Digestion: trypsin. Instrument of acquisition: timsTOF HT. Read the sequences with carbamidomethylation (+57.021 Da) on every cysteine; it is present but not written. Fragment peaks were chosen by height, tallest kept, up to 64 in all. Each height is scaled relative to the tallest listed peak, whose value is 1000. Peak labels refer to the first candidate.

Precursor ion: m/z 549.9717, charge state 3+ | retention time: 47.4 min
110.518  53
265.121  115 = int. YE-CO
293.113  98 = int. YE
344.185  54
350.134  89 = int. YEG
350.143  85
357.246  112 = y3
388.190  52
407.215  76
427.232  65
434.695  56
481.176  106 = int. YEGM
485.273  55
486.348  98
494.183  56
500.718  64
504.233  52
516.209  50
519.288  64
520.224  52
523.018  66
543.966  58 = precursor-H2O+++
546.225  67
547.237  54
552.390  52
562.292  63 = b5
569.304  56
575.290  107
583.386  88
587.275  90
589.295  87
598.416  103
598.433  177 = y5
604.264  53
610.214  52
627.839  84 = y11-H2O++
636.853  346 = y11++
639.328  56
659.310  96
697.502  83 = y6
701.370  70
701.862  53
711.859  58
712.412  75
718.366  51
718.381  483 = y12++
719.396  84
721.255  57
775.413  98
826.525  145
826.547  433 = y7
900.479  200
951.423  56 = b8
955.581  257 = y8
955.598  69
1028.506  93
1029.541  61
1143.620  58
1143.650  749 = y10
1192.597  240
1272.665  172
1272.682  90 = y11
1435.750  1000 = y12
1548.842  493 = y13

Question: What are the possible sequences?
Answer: VLYEGMEEVLKLPK [0.99]

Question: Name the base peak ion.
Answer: The ion y12 gives the peak at m/z 1435.750; it corresponds to the last 12 residues (YEGMEEVLKLPK), charge 1+.